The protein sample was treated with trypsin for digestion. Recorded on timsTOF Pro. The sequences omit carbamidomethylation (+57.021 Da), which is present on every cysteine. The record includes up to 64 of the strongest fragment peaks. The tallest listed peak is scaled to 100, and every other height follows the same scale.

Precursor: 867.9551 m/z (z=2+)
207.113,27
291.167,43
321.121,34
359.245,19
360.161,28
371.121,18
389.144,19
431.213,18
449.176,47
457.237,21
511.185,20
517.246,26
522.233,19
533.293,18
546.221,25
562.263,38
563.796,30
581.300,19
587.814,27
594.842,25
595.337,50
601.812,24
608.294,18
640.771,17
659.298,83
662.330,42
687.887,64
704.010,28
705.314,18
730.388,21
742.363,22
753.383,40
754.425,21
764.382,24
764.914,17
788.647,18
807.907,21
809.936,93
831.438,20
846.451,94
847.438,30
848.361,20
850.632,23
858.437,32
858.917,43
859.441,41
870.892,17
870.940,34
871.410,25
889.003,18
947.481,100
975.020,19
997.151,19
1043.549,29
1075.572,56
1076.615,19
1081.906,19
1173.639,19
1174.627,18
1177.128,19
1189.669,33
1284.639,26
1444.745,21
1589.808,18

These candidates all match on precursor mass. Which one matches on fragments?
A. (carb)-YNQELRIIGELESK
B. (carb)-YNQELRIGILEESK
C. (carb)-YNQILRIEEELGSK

Answer C: (carb)-YNQILRIEEELGSK.

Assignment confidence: probable
Labelled peaks:
mz,ion
291.167,y3
321.121,b2
449.176,b3
533.293,y5
562.263,b4
601.812,b9++
662.330,y6
764.914,y13++
831.438,b6
859.441,prec-NH3++
1043.549,y9-NH3
1173.639,y10
1444.745,b11